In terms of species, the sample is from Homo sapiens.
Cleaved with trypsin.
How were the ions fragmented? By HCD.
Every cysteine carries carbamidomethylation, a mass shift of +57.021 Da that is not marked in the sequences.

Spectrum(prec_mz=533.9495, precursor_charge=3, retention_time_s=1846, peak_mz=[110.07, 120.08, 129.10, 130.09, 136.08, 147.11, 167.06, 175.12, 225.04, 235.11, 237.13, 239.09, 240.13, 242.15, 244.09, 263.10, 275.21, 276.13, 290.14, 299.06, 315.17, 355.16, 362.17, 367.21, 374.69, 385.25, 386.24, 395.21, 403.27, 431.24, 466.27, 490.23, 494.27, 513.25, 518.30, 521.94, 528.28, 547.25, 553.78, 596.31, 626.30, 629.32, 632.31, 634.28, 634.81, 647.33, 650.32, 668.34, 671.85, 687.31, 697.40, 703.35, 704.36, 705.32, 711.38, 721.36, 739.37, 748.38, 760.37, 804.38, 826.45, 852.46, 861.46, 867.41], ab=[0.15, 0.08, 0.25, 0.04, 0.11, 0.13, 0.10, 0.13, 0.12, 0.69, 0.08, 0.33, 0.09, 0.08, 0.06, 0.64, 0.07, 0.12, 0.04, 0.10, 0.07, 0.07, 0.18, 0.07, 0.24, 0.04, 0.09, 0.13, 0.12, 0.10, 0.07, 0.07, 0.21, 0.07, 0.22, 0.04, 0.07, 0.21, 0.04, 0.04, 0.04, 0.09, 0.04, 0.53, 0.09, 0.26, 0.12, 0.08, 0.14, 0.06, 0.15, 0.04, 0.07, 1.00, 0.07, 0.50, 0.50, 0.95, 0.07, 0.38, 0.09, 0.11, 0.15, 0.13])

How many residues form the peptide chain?
Residues: 15.

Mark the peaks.
147.11: y1 +K
275.21: y2 +K
403.27: y3 +Q
518.30: y4 +D
647.33: y5 +E
748.38: y6 +T
374.69: y6^2
861.46: y7 +I
431.24: y7^2
553.78: y10^2 +SSA
671.85: y12^2 +HV
395.21: b4
494.27: b5 +V
668.34: b7 +SS
739.37: b8 +A
852.46: b9 +I
129.10: y1-H2O
130.09: y1-NH3
385.25: y3-H2O
386.24: y3-NH3
629.32: y5-H2O
315.17: y5-H2O^2
240.13: b3-H2O
650.32: b7-H2O
721.36: b8-H2O
367.21: a4
466.27: a5
711.38: a8
528.28: precursor-NH3^3
237.13: internal-HV
244.09: internal-DQ
110.07: imm H

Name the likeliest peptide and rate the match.
GSIHVSSAITEDQKK - 0.99
Apparently also in the isolation window: DFVASGAEDR/2 at m/z 533.74, with y1 175.12, b2 263.10, y2 290.14, b3 362.17, y4 490.23, y5 547.25, y6 634.28, y7 705.32, y8 804.38